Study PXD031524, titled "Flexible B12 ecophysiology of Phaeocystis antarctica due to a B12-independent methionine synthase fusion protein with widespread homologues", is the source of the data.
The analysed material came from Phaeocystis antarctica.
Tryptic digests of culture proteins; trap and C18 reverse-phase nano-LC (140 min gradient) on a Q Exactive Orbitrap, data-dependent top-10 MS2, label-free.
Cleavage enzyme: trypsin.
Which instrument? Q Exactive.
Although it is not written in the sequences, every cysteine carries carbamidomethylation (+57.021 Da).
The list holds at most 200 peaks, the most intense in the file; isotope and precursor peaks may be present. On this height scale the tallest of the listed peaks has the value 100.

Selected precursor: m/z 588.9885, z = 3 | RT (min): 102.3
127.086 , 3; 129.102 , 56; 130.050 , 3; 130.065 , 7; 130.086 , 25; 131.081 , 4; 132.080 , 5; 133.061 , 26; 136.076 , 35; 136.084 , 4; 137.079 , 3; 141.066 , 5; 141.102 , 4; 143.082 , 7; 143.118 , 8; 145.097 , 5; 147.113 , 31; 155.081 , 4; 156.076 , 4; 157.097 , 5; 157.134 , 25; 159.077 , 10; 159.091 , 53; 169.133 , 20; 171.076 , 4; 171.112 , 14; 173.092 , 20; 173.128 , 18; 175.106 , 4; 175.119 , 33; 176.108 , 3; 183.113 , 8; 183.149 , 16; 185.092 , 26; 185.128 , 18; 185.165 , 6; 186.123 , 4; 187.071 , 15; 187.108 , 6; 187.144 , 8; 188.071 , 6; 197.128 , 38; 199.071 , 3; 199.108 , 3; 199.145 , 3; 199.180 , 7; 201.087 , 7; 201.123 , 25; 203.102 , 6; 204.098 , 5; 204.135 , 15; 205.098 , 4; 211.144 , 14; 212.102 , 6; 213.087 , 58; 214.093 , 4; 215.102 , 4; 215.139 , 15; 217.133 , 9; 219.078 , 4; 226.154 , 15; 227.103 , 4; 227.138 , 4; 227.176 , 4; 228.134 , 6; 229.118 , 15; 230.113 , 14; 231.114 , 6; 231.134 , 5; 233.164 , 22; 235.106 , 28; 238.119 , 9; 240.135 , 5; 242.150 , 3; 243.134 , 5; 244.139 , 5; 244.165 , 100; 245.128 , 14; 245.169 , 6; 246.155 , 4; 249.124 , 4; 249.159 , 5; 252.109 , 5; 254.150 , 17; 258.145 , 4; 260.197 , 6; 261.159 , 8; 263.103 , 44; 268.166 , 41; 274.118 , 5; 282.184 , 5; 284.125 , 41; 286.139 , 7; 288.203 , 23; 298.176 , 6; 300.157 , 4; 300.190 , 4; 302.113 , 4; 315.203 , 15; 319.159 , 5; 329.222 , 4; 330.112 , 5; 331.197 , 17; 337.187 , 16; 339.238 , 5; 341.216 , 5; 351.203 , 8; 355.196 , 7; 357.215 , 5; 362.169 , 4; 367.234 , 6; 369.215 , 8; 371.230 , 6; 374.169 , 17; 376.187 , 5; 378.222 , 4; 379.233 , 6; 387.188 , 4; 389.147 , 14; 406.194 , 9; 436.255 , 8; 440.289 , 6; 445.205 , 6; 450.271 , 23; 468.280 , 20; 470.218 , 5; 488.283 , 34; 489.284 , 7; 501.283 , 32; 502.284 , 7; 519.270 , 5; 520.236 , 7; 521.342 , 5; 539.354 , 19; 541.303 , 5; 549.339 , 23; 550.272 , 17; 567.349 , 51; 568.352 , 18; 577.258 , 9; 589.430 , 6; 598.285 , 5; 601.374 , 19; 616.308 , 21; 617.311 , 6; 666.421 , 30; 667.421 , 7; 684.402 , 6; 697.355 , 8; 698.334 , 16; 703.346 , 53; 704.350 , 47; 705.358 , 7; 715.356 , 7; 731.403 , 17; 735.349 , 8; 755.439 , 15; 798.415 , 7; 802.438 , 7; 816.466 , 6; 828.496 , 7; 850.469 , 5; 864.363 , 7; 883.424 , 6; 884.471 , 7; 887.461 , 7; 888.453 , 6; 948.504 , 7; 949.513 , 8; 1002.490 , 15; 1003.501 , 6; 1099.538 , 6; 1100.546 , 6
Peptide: VPVASLVPDALSDWAPK (0.98)
Modifications: none
Chemical formula: C82H129N19O24
Theoretical neutral mass: 1763.9458 Da
Precursor error: -1.2 ppm
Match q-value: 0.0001
Ions assigned:
- y2, 244.17
- y1-18, 129.10
- immonium W, 159.09
- y6, 703.35
- b6, 567.35
- y6 isotope, 704.35
- internal PVA, 268.17
- internal PDA, 284.13
- b2, 197.13
- y4, 501.28
- y1, 147.11
- b7, 666.42
- y1-17, 130.09
- b6-18, 549.34
- y5, 616.31
- a2, 169.13
- internal PVASL, 468.28
- a6, 539.35
- b6 isotope, 568.35
- y10^2, 550.27
- y2-18, 226.15
- y9, 1002.49
- y3, 315.20
- internal SDW, 389.15
- b5-18, 436.26
- y7-18, 798.42
- y4 isotope, 502.28
- y8, 887.46
- internal PVAS, 355.20
- y6 2nd isotope, 705.36
- b7 isotope, 667.42
- internal VASL, 371.23
- y10, 1099.54
- y2 isotope, 245.17
- b4, 367.23
- y3-17, 298.18
- y9 isotope, 1003.50
- y5 isotope, 617.31
- y10 isotope, 1100.55
- a4, 339.24
- internal VAS-18, 240.14
- internal SLV-18, 282.18
- internal DALS, 387.19
- internal VAS, 258.15
- internal DAL, 300.16
- internal SLV, 300.19
- y2-17, 227.14